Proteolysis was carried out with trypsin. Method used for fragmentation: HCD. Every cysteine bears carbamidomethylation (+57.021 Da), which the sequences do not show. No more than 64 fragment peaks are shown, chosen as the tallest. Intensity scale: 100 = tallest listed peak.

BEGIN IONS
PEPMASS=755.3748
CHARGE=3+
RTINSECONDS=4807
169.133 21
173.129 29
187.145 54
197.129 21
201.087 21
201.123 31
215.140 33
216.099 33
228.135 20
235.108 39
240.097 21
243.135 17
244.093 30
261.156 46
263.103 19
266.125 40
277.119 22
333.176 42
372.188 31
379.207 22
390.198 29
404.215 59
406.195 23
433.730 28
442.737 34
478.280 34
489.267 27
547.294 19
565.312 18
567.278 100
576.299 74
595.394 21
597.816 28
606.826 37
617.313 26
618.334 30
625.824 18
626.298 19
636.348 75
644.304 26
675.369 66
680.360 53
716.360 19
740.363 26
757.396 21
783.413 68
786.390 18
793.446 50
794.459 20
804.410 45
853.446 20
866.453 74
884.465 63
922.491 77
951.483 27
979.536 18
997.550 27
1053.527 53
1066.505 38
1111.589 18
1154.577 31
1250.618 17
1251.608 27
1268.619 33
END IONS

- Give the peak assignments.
  261.156 is y2 +NK; 390.198 is y3 +E; 489.267 is y4 +V; 576.299 is y5 +S; 675.369 is y6 +V; 804.410 is y7 +E; 951.483 is y8 +F; 1066.505 is y9 +D; 215.140 is b2 +TL; 644.304 is b5 +ENW; 757.396 is b6 +L; 372.188 is y3-H2O; 197.129 is b2-H2O; 626.298 is b5-H2O; 740.363 is b6-NH3; 853.446 is b7-NH3; 1053.527 is b9-NH3; 187.145 is a2

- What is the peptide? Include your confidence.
  TLENWLLAEQDFEVSVENK [0.99]